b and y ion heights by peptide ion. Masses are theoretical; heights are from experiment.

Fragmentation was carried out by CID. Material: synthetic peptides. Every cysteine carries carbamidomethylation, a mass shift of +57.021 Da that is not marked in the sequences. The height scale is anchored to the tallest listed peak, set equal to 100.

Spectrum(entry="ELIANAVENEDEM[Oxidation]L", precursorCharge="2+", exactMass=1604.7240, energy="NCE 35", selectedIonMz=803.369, ions=[(243.134, 3, "b_2"), (279.137, 10, "y_2"), (356.218, 11, "b_3"), (408.180, 3, "y_3"), (427.255, 9, "b_4"), (523.207, 14, "y_4"), (541.298, 10, "b_5"), (612.335, 26, "b_6"), (652.249, 14, "y_5"), (711.404, 61, "b_7"), (766.292, 58, "y_6"), (840.446, 33, "b_8"), (895.335, 100, "y_7"), (954.489, 14, "b_9"), (994.403, 37, "y_8"), (1065.440, 16, "y_9"), (1083.532, 28, "b_10"), (1179.483, 16, "y_10"), (1198.559, 10, "b_11"), (1250.521, 26, "y_11"), (1327.601, 19, "b_12"), (1474.637, 4, "b_13")])

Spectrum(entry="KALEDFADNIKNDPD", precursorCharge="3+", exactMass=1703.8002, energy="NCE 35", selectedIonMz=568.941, ions=[(231.098, 16, "y_2"), (313.223, 1, "b_3"), (346.124, 2, "y_3"), (351.177, 2, "y_6 2+"), (388.203, 3, "b_7 2+"), (408.198, 5, "y_7 2+"), (442.266, 3, "b_4"), (445.716, 5, "b_8 2+"), (460.167, 2, "y_4"), (465.712, 6, "y_8 2+"), (501.230, 3, "y_9 2+"), (502.738, 15, "b_9 2+"), (557.293, 16, "b_5"), (559.280, 15, "b_10 2+"), (588.262, 47, "y_5"), (623.327, 3, "b_11 2+"), (680.349, 6, "b_12 2+"), (696.799, 2, "y_12 2+"), (701.346, 9, "y_6"), (704.361, 10, "b_6"), (737.862, 100, "b_13 2+"), (753.341, 1, "y_13 2+"), (775.398, 8, "b_7"), (786.389, 8, "b_14 2+"), (788.860, 36, "y_14 2+"), (815.389, 4, "y_7"), (890.425, 5, "b_8"), (930.416, 2, "y_8"), (1004.468, 11, "b_9"), (1117.552, 1, "b_10")])

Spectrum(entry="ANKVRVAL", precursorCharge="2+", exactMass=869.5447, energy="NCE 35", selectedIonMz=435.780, ions=[(132.102, 3, "y_1"), (186.087, 13, "b_2"), (203.139, 7, "y_2"), (279.192, 6, "y_5 2+"), (285.180, 2, "b_5 2+"), (302.207, 1, "y_3"), (314.182, 6, "b_3"), (334.714, 21, "b_6 2+"), (343.240, 55, "y_6 2+"), (370.232, 51, "b_7 2+"), (400.261, 37, "y_7 2+"), (413.251, 23, "b_4"), (458.309, 35, "y_4"), (557.377, 100, "y_5"), (569.352, 6, "b_5"), (668.420, 9, "b_6"), (685.472, 37, "y_6"), (739.457, 8, "b_7")])

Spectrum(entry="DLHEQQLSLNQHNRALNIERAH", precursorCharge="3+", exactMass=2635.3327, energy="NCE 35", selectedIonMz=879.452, ions=[(366.177, 10, "b_3"), (383.215, 3, "y_3"), (495.220, 10, "b_4"), (512.258, 3, "y_4"), (540.307, 1, "y_9 2+"), (597.329, 10, "y_10 2+"), (623.278, 7, "b_5"), (625.342, 1, "y_5"), (665.858, 4, "y_11 2+"), (722.352, 1, "b_12 2+"), (729.887, 3, "y_12 2+"), (739.385, 4, "y_6"), (751.337, 10, "b_6"), (786.909, 12, "y_13 2+"), (843.451, 13, "y_14 2+"), (852.469, 3, "y_7"), (857.424, 3, "b_14 2+"), (864.421, 6, "b_7"), (886.967, 21, "y_15 2+"), (892.943, 1, "b_15 2+"), (923.506, 3, "y_8"), (943.509, 21, "y_16 2+"), (949.485, 4, "b_16 2+"), (951.453, 3, "b_8"), (1006.506, 1, "b_17 2+"), (1007.538, 22, "y_17 2+"), (1063.048, 22, "b_18 2+"), (1064.537, 4, "b_9"), (1071.567, 38, "y_18 2+"), (1127.570, 21, "b_19 2+"), (1136.089, 100, "y_19 2+"), (1178.580, 1, "b_10"), (1204.618, 6, "y_20 2+"), (1205.620, 4, "b_20 2+"), (1241.139, 6, "b_21 2+")])

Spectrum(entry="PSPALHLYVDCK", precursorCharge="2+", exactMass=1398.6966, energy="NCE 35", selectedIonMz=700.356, ions=[(282.145, 2, "b_3"), (307.143, 26, "y_2"), (353.182, 3, "b_4"), (422.170, 6, "y_3"), (466.266, 4, "b_5"), (467.726, 1, "y_7 2+"), (521.239, 5, "y_4"), (524.268, 1, "y_8 2+"), (559.787, 1, "y_9 2+"), (603.325, 7, "b_6"), (608.313, 100, "y_10 2+"), (627.303, 2, "b_11 2+"), (651.829, 12, "y_11 2+"), (684.302, 14, "y_5"), (716.409, 7, "b_7"), (797.386, 11, "y_6"), (879.472, 7, "b_8"), (934.445, 22, "y_7"), (978.541, 8, "b_9"), (1047.529, 6, "y_8"), (1093.568, 36, "b_10"), (1118.566, 2, "y_9"), (1215.619, 7, "y_10"), (1253.598, 2, "b_11")])

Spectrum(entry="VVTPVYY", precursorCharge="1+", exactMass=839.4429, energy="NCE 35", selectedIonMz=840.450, ions=[(300.192, 1, "b_3"), (345.145, 16, "y_2"), (397.245, 2, "b_4"), (496.313, 11, "b_5"), (541.266, 100, "y_4"), (642.313, 30, "y_5"), (659.376, 60, "b_6")])

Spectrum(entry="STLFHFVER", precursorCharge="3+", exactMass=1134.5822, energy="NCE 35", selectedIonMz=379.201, ions=[(189.087, 9, "b_2"), (275.653, 2, "y_4 2+"), (344.182, 4, "y_5 2+"), (367.187, 3, "b_6 2+"), (403.230, 2, "y_3"), (417.716, 12, "y_6 2+"), (474.259, 100, "y_7 2+"), (524.782, 7, "y_8 2+"), (550.298, 3, "y_4")])

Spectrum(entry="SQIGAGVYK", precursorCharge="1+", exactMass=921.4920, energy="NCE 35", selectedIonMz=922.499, ions=[(310.176, 18, "y_2"), (329.182, 2, "b_3"), (386.203, 1, "b_4"), (409.245, 12, "y_3"), (457.241, 9, "b_5"), (466.266, 48, "y_4"), (514.262, 8, "b_6"), (537.303, 31, "y_5"), (594.325, 100, "y_6"), (613.330, 58, "b_7"), (707.409, 82, "y_7"), (776.394, 31, "b_8"), (835.467, 1, "y_8")])